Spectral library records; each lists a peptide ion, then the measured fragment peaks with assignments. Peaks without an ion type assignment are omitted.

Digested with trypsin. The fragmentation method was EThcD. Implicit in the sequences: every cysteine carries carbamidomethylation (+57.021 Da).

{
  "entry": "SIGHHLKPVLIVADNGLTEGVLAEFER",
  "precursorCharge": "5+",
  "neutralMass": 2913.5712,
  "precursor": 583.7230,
  "mzs": [173.128, 175.119, 201.123, 304.162, 326.158, 382.700, 412.230, 451.230, 455.950, 493.798, 517.257, 532.308, 532.641, 550.340, 551.314, 564.253, 575.790, 580.119, 580.272, 580.320, 580.519, 580.720, 580.918, 589.009, 598.368, 606.882, 632.333, 635.290, 651.309, 656.415, 660.843, 662.373, 671.382, 691.934, 692.435, 709.855, 749.448, 752.078, 755.431, 761.105, 764.393, 767.370, 784.785, 802.888, 806.469, 810.897, 826.467, 835.459, 852.422, 876.821, 881.146, 900.154, 900.487, 904.462, 919.835],
  "intensities": [20, 13, 18, 14, 23, 46, 32, 35, 23, 22, 13, 13, 17, 13, 17, 20, 36, 46, 69, 81, 83, 72, 30, 25, 16, 18, 18, 47, 88, 20, 56, 57, 25, 23, 30, 59, 82, 55, 22, 83, 41, 17, 43, 15, 36, 18, 12, 27, 22, 48, 24, 12, 30, 22, 100],
  "ion": ["a2", "y1", "b2", "y2", "y5(2+)", "y6(2+)", "c4", "y3", "b13(3+)", "c9(2+)", "z9(2+)", "b15(3+)", "b15(3+)+i", "c10(2+)", "b16(3+)", "z4", "y10(2+)", "p-18(5+)", "y4", "p-17(5+)", "p-17(5+)+i", "p-17(5+)+2i", "p-17(5+)+3i", "b17(3+)", "b11(2+)", "c11(2+)", "y11(2+)", "z5", "y5", "c12(2+)", "y12(2+)", "c6", "c19(3+)", "c13(2+)", "c13(2+)+i", "z13(2+)", "c14(2+)", "z21(3+)", "b22(3+)", "c22(3+)", "y6", "z14(2+)", "c23(3+)", "z15(2+)", "c15(2+)", "y15(2+)", "b16(2+)", "z23(3+)", "z16(2+)", "c25(3+)", "z24(3+)", "z25(3+)", "z25(3+)+i", "z8", "c26(3+)"]
}
Confidence: very strong, 99%

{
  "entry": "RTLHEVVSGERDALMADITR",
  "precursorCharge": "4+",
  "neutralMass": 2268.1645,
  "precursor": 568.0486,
  "mzs": [525.326, 559.296, 573.296, 637.818, 641.355, 654.368, 666.329, 674.338, 698.868, 709.845, 717.853, 734.386, 790.931, 803.420, 808.911, 816.921, 852.500, 856.449, 873.433, 874.453, 890.477, 891.968, 892.469, 939.536, 949.479, 989.484, 996.557, 997.561, 998.505, 1006.520, 1048.525, 1049.026, 1056.546, 1057.047],
  "intensities": [44, 19, 37, 28, 55, 41, 25, 55, 55, 32, 33, 50, 21, 21, 62, 25, 32, 40, 64, 39, 20, 82, 100, 44, 19, 46, 18, 18, 24, 26, 55, 94, 61, 92],
  "ion": ["c4", "z5", "z10(2+)", "z11(2+)", "c11(2+)", "c5", "z12(2+)", "y12(2+)", "c12(2+)", "z13(2+)", "y13(2+)", "c13(2+)", "c14(2+)", "z7", "z15(2+)", "y15(2+)", "c7", "c15(2+)", "z16(2+)", "z8", "y8", "c16(2+)", "c16(2+)+i", "c8", "c17(2+)", "z9", "c9", "c9+i", "z18(2+)", "y18(2+)", "y19-17(2+)", "z19(2+)", "c19(2+)", "y19(2+)"]
}
Confidence: very strong, 99%

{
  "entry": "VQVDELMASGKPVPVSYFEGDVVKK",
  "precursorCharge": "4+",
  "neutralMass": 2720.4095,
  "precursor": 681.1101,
  "mzs": [228.134, 344.229, 457.326, 459.256, 534.778, 572.352, 578.294, 578.796, 586.304, 588.298, 629.373, 645.393, 701.383, 725.888, 758.416, 784.428, 827.945, 832.102, 832.430, 838.462, 866.973, 867.475, 869.448, 874.981, 910.486, 918.496, 946.007, 983.010, 983.512, 990.489, 1011.526, 1012.028, 1047.519, 1068.068, 1076.042, 1132.590, 1140.599, 1183.088, 1190.103, 1190.605, 1232.623, 1272.659, 1296.670, 1567.847, 1654.879],
  "intensities": [14, 17, 7, 31, 28, 39, 13, 14, 10, 28, 13, 11, 18, 53, 22, 7, 42, 22, 41, 88, 7, 13, 28, 16, 67, 14, 26, 24, 35, 12, 20, 28, 83, 34, 100, 39, 9, 12, 18, 33, 29, 37, 39, 12, 27],
  "ion": ["b2", "c3", "z4", "c4", "z9(2+)", "z5", "z10(2+)", "z10(2+)+i", "y10(2+)", "c5", "z6", "y6", "c6", "z13(2+)", "z7", "c15(2+)", "c16(2+)", "y23(3+)", "c7", "z15(2+)", "z16(2+)", "z16(2+)+i", "z24(3+)", "y16(2+)", "z17(2+)", "y17(2+)", "z18(2+)", "c18(2+)", "c18(2+)+i", "c9", "z19(2+)", "z19(2+)+i", "c10", "z20(2+)", "c20(2+)", "z21(2+)", "y21(2+)", "c22(2+)", "z22(2+)", "z22(2+)+i", "c23(2+)", "c12", "c24(2+)", "c15", "c16"]
}
Confidence: very strong, 99%

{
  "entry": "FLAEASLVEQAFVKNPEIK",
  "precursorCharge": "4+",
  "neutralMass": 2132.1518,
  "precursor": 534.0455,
  "mzs": [233.164, 261.159, 342.213, 349.223, 356.708, 364.717, 467.929, 478.267, 479.778, 505.623, 515.294, 529.544, 579.325, 584.315, 587.335, 601.298, 619.308, 625.007, 636.335, 651.855, 732.391, 749.923, 750.423, 757.931, 775.931, 793.433, 828.955, 848.486, 881.480, 893.476, 928.996, 946.000, 977.527, 1002.542, 1105.584, 1422.754, 1423.760],
  "intensities": [10, 14, 11, 7, 13, 8, 35, 8, 10, 9, 32, 9, 29, 57, 12, 11, 27, 20, 18, 100, 14, 19, 20, 29, 92, 16, 17, 9, 24, 20, 21, 27, 31, 45, 20, 15, 19],
  "ion": ["a2", "b2", "VKN internal", "c3", "z6(2+)", "y6(2+)", "y12(3+)", "c4", "z8(2+)", "y13(3+)", "z9(2+)", "p-18(4+)", "z10(2+)", "z5", "y10(2+)", "b6-18", "b6", "y17(3+)", "c6", "y11(2+)", "b7", "z13(2+)", "z13(2+)+i", "y13(2+)", "c14(2+)", "z14(2+)", "z15(2+)", "c8", "c16(2+)", "z16(2+)", "z17(2+)", "c17(2+)", "c9", "c18(2+)", "c10", "c13", "c13+i"]
}
Confidence: very strong, 99%

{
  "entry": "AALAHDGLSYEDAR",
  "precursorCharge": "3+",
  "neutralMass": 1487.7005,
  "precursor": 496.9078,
  "mzs": [143.081, 370.664, 481.288, 490.225, 490.903, 596.315, 617.276, 653.335, 673.819, 701.328, 910.425, 1009.433, 1145.557, 1331.626],
  "intensities": [22, 63, 82, 51, 72, 44, 28, 42, 100, 69, 48, 69, 88, 76],
  "ion": ["b2", "y6(2+)", "c5", "y4", "p-18(3+)", "c6", "y11(2+)", "c7", "y12(2+)", "z13(2+)", "y8", "z9", "c11", "c13"]
}
Confidence: very strong, 99%

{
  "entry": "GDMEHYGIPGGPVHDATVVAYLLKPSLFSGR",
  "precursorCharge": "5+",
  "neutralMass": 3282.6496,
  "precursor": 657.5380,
  "mzs": [438.246, 452.187, 502.797, 559.338, 587.223, 640.870, 644.968, 668.647, 717.913, 732.837, 750.287, 767.450, 790.350, 794.438, 825.869, 826.790, 845.800, 853.491, 879.115, 900.153, 903.365, 908.126, 911.005, 925.927, 988.852, 994.843, 1042.860, 1074.465, 1149.051, 1205.593],
  "intensities": [22, 78, 15, 15, 36, 24, 17, 22, 12, 24, 14, 13, 17, 100, 26, 13, 22, 15, 16, 35, 83, 29, 21, 20, 12, 47, 44, 15, 12, 35],
  "ion": ["z8(2+)", "b8(2+)", "y9(2+)", "y10(2+)", "c5", "y11(2+)", "b19(3+)", "b20(3+)", "z13(2+)", "c14(2+)", "c6", "z14(2+)", "c15(2+)", "y23(3+)", "c16(2+)", "z24(3+)", "z25(3+)", "z16(2+)", "c25(3+)", "z26(3+)", "b8", "c26(3+)", "z17(2+)", "c18(2+)", "z28(3+)", "c28(3+)", "c30(3+)", "c10", "c22(2+)", "c23(2+)"]
}
Confidence: very strong, 99%